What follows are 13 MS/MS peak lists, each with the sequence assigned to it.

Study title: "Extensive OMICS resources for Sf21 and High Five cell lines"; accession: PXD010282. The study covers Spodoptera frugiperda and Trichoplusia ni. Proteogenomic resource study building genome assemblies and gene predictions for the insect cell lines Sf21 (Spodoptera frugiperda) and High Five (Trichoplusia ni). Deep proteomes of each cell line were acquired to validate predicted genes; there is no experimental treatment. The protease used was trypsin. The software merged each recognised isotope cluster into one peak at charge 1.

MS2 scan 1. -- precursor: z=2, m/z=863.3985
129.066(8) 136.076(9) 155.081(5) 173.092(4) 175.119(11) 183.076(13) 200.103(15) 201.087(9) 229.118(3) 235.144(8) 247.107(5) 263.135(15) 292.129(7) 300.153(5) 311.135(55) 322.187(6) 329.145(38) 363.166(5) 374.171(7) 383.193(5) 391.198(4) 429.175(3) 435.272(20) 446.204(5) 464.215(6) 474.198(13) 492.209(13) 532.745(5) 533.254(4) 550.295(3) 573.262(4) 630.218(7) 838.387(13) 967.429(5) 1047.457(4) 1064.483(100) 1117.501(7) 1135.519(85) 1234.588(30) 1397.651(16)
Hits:
  EAQYVAPEC(cam)QDIFR, 0.99
Modified residues: carbamidomethylation on C9
Intensity explained: 88%
Backbone bonds with an ion: 11 of 13
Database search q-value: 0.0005
Explained peaks:
ion	m/z
y1	175.119
y2	322.187
y3	435.272
y4	550.295
y6	838.387
y7	967.429
y8	1064.483
y8²⁺	532.745
y9	1135.519
y10	1234.588
y11	1397.651
b2	201.087
b3	329.145
b4	492.209
y8-NH3	1047.457
y9-H2O	1117.501
b2-H2O	183.076
b3-H2O	311.135
b4-H2O	474.198
b5-H2O	573.262
a2	173.092
a4	464.215
internal AQ	200.103
internal DI	229.118
internal QY	292.129
internal AQY	363.166
internal QYV	391.198
internal PEC(cam)QD	630.218
imm. Y	136.076

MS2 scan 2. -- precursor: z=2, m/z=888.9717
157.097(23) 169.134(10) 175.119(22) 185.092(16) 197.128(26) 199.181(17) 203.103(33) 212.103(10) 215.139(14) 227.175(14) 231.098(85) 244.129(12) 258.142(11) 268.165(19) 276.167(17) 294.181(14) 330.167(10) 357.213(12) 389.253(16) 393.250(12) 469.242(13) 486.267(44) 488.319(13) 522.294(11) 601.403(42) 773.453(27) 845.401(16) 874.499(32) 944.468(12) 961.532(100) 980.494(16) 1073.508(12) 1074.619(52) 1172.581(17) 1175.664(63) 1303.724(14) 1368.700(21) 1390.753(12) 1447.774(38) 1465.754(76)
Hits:
  TEVGSQTLSTGDIVITR, 0.99
Modified residues: none
Intensity explained: 64%
Backbone bonds with an ion: 14 of 16
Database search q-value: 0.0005
Protein: Egalitarian protein homolog (LOC118275159, A0A2H1W5M0)
Position in protein: 811-827
Protein's organism: Spodoptera frugiperda
Explained peaks:
ion	m/z
y1	175.119
y2	276.167
y3	389.253
y4	488.319
y5	601.403
y7	773.453
y8	874.499
y9	961.532
y10	1074.619
y11	1175.664
y12	1303.724
y13	1390.753
y14	1447.774
b2	231.098
b3	330.167
a2	203.103
internal VG	157.097
internal TL-H2O	197.128
internal TL	215.139
internal VGS	244.129

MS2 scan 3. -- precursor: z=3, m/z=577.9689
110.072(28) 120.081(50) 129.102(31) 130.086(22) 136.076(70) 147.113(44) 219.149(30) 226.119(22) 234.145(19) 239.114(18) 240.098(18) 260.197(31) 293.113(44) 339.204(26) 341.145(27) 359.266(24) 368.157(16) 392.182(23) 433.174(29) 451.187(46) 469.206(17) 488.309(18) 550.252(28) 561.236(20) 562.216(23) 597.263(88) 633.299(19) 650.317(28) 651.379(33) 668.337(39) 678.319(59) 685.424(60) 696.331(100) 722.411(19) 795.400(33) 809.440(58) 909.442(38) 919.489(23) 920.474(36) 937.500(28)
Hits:
  ETHTQVVQSAYEVIK, 0.99
Modified residues: none
Intensity explained: 63%
Backbone bonds with an ion: 11 of 14
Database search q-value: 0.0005
Explained peaks:
ion	m/z
y1	147.113
y2	260.197
y3	359.266
y4	488.309
y6	722.411
y7	809.440
y8	937.500
b3	368.157
b4	469.206
b5	597.263
b6	696.331
b7	795.400
y1-H2O	129.102
y1-NH3	130.086
y8-H2O	919.489
y8-NH3	920.474
b6-H2O	678.319
a6	668.337
internal TH	239.114
internal YE	293.113
internal YEV	392.182
imm. H	110.072
imm. Y	136.076

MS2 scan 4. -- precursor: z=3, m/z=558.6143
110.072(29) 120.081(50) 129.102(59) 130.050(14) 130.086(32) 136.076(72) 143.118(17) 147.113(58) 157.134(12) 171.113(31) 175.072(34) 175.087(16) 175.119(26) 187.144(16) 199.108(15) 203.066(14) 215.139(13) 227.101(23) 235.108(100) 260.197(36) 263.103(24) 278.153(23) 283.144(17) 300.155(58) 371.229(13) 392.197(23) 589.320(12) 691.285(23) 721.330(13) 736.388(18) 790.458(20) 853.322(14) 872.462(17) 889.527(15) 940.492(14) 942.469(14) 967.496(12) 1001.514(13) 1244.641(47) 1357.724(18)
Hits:
  DSNISRPGAAALENMK, 0.90
Modified residues: none
Intensity explained: 31%
Backbone bonds with an ion: 7 of 15
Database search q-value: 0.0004
Explained peaks:
ion	m/z
y1	147.113
y2	278.153
y3	392.197
y10	1001.514
y12	1244.641
y13	1357.724
y14²⁺	736.388
b2	203.066
y1-H2O	129.102
y1-NH3	130.086
a2	175.072

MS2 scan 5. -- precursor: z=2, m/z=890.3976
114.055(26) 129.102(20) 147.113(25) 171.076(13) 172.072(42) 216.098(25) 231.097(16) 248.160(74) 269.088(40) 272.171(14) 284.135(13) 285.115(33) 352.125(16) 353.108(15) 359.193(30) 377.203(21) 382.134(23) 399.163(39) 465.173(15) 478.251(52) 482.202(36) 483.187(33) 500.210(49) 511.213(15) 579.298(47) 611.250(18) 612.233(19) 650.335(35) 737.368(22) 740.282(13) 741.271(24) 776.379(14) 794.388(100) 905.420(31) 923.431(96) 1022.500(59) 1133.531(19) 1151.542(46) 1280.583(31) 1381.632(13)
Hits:
  (ac)-AGNNTEEVEGSATTETK, 0.99
Modified residues: acetylation on the N-terminus
Intensity explained: 84%
Backbone bonds with an ion: 15 of 16
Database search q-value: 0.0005
Explained peaks:
ion	m/z
y1	147.113
y2	248.160
y3	377.203
y4	478.251
y5	579.298
y6	650.335
y7	737.368
y8	794.388
y9	923.431
y10	1022.500
y11	1151.542
y12	1280.583
y13	1381.632
b1	114.055
b2	171.076
b4	399.163
b5	500.210
y1-H2O	129.102
y3-H2O	359.193
y8-H2O	776.379
y9-H2O	905.420
y11-H2O	1133.531
b4-NH3	382.134
b5-H2O	482.202
b5-NH3	483.187
b7-H2O	740.282
b7-NH3	741.271
internal GN	172.072
internal NT	216.098
internal TE	231.097

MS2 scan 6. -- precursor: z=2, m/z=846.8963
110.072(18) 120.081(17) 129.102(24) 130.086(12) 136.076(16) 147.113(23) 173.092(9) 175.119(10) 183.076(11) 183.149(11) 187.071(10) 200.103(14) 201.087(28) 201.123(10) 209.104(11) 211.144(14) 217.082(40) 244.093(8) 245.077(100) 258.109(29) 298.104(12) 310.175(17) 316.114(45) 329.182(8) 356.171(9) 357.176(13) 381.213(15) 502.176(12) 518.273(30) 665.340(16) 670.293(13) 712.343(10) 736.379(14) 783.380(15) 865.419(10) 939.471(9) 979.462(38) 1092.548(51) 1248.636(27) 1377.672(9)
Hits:
  DEAEGVINEAFHAYK, 0.99
Modified residues: none
Intensity explained: 86%
Backbone bonds with an ion: 13 of 14
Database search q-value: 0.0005
Protein: Brain tumor protein (LOC118263815, A0A2H1W710)
Position in protein: 258-272
Protein's organism: Spodoptera frugiperda
Explained peaks:
ion	m/z
y1	147.113
y2	310.175
y3	381.213
y4	518.273
y5	665.340
y6	736.379
y7	865.419
y8	979.462
y9	1092.548
y11	1248.636
y12	1377.672
b2	245.077
b3	316.114
b5	502.176
y1-H2O	129.102
y1-NH3	130.086
b3-H2O	298.104
a2	217.082
internal EA-CO	173.092
internal EA-H2O	183.076
internal EG	187.071
internal EA	201.087
internal HA	209.104
internal NE	244.093
internal AEG	258.109
internal AFH	356.171
internal INE	357.176
imm. H	110.072
imm. F	120.081
imm. Y	136.076

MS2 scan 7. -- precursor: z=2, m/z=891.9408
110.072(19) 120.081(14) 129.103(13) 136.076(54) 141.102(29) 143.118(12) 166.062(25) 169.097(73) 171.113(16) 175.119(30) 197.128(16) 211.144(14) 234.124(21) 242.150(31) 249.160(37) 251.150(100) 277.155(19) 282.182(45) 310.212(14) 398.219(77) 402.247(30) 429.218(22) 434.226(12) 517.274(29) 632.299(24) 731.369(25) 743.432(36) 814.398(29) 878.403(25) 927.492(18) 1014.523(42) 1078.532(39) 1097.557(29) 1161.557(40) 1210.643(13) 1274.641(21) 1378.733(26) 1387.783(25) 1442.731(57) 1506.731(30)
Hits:
  YLPALM(ox)SLM(ox)VDDQVR, 0.99
Modified residues: oxidation on M6 and oxidation on M9
Intensity explained: 44%
Backbone bonds with an ion: 7 of 14
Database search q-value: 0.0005
Explained peaks:
ion	m/z
y1	175.119
y3	402.247
y4	517.274
y5	632.299
y6	731.369
y7	878.403
y13	1506.731
b2	277.155
y8-CH4SO	927.492
y9-CH4SO	1014.523
y10-CH4SO	1161.557
y11-CH4SO	1274.641
y13-CH4SO	1442.731
a2	249.160
internal LPA	282.182
internal PALM(ox)	429.218
imm. Y	136.076

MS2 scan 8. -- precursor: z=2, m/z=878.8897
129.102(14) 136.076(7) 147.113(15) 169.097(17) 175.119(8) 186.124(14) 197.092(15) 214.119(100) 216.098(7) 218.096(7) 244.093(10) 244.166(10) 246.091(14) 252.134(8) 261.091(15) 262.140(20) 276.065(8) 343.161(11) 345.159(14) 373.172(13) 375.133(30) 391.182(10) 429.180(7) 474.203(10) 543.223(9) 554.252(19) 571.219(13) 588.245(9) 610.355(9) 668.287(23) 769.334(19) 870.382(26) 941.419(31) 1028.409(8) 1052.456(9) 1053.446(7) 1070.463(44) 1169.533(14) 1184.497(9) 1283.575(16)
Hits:
  VNMENVEATTNYEDK, 0.99
Modified residues: none
Intensity explained: 83%
Backbone bonds with an ion: 12 of 14
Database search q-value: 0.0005
Explained peaks:
ion	m/z
y1	147.113
y2	262.140
y3	391.182
y5	668.287
y6	769.334
y7	870.382
y8	941.419
y9	1070.463
y10	1169.533
y11	1283.575
b2	214.119
b3	345.159
b4	474.203
b5	588.245
y1-H2O	129.102
y3-H2O	373.172
y9-H2O	1052.456
y9-NH3	1053.446
b2-NH3	197.092
b5-NH3	571.219
a2	186.124
internal TN	216.098
internal NM-CO	218.096
internal EN	244.093
internal NM	246.091
internal ME	261.091
internal ENV	343.161
internal NME	375.133
imm. Y	136.076

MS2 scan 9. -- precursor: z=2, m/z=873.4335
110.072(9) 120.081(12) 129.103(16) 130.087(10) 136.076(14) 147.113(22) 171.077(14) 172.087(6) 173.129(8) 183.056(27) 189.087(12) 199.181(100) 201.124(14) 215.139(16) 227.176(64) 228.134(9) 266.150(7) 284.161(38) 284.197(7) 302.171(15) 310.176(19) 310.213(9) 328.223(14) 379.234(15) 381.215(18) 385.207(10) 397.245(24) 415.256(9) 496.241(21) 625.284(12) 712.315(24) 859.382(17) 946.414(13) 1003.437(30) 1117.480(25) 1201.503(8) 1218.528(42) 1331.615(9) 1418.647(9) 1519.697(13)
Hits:
  LITSLTNGSFSEDAYK, 0.99
Modified residues: none
Intensity explained: 88%
Backbone bonds with an ion: 14 of 15
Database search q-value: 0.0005
Protein: Exosome complex component RRP46 (LOC118275410, A0A9R0EPN0)
Position in protein: 177-192
Protein's organism: Spodoptera frugiperda
Explained peaks:
ion	m/z
y1	147.113
y2	310.176
y3	381.215
y4	496.241
y5	625.284
y6	712.315
y7	859.382
y8	946.414
y9	1003.437
y10	1117.480
y11	1218.528
y12	1331.615
y13	1418.647
y14	1519.697
b2	227.176
b3	328.223
b4	415.256
y1-H2O	129.103
y1-NH3	130.087
y11-NH3	1201.503
b3-H2O	310.213
b4-H2O	397.245
a2	199.181
internal TS-H2O	171.077
internal SL-CO	173.129
internal TS	189.087
internal SL	201.124
internal IT	215.139
internal ITS-H2O	284.161
internal ITS	302.171
imm. F	120.081
imm. Y	136.076

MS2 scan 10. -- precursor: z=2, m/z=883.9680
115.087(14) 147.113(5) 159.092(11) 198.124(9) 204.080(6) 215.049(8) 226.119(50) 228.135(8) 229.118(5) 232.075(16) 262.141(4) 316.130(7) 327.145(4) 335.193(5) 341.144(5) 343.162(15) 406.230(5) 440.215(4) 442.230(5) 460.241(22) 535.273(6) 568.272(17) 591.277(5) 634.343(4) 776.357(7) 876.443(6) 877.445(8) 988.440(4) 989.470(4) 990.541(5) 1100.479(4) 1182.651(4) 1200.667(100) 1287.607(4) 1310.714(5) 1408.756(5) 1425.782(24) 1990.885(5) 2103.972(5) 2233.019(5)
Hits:
  GGIDPQPIINQVEASTK, 0.99
Modified residues: none
Intensity explained: 17%
Backbone bonds with an ion: 10 of 16
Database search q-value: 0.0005
Explained peaks:
ion	m/z
y1	147.113
y3	335.193
y4	406.230
y5	535.273
y6	634.343
y8	876.443
b3	228.135
b4	343.162
b5	440.215
b6	568.272

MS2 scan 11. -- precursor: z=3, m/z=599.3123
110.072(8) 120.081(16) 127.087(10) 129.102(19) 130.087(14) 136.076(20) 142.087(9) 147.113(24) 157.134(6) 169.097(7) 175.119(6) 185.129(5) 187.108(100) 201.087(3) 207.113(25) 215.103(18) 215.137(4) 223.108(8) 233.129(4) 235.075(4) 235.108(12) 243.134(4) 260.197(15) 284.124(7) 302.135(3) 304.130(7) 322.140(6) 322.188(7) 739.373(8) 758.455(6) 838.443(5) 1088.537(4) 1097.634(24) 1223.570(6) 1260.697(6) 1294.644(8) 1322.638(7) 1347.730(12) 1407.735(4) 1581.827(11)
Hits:
  DVSFSYPSRPEATVLK, 0.90
Modified residues: none
Intensity explained: 74%
Backbone bonds with an ion: 7 of 15
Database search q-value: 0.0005
Explained peaks:
ion	m/z
y1	147.113
y2	260.197
y10	1097.634
y11	1260.697
y12	1347.730
y14	1581.827
b2	215.103
b3	302.135
y1-H2O	129.102
y1-NH3	130.087
y6-NH3²⁺	322.188
b3-H2O	284.124
a2	187.108
internal EA	201.087
internal SF-CO	207.113
internal SF	235.108
internal SFS-H2O	304.130
internal SFS	322.140
imm. F	120.081
imm. Y	136.076

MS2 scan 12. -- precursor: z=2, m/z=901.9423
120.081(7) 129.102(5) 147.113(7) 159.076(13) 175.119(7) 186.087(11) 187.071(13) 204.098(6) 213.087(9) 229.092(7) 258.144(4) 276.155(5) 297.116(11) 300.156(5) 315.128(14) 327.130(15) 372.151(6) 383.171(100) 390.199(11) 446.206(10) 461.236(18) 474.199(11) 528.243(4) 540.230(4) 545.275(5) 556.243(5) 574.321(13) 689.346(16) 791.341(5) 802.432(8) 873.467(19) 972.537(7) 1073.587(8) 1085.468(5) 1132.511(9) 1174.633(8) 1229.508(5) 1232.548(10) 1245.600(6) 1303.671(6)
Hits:
  DAQGQETTVAIDIANEK, 0.99
Modified residues: none
Intensity explained: 48%
Backbone bonds with an ion: 15 of 16
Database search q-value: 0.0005
Explained peaks:
ion	m/z
y1	147.113
y2	276.155
y3	390.199
y4	461.236
y5	574.321
y6	689.346
y7	802.432
y8	873.467
y9	972.537
y10	1073.587
y11	1174.633
y12	1303.671
b2	187.071
b3	315.128
b4	372.151
y1-H2O	129.102
y2-H2O	258.144
b3-H2O	297.116
a2	159.076
internal QG	186.087
internal AID	300.156

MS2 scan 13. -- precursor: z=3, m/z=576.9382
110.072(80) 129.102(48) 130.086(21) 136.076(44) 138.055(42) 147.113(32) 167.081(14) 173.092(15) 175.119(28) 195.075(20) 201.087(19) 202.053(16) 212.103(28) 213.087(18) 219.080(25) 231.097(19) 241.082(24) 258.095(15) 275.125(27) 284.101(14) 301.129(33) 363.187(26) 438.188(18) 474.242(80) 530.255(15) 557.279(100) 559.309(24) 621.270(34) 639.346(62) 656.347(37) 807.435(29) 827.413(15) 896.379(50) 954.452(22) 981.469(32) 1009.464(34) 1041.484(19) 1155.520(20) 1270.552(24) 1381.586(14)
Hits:
  YHHHTYGLVM(ox)GGANR, 0.99
Modified residues: oxidation on M10
Intensity explained: 43%
Backbone bonds with an ion: 6 of 14
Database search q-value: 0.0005
Explained peaks:
ion	m/z
y1	175.119
y5	474.242
b2	301.129
b3	438.188
b7	896.379
b8	1009.464
y6-CH4SO	557.279
y7-CH4SO	656.347
a8	981.469
imm. H	110.072
imm. Y	136.076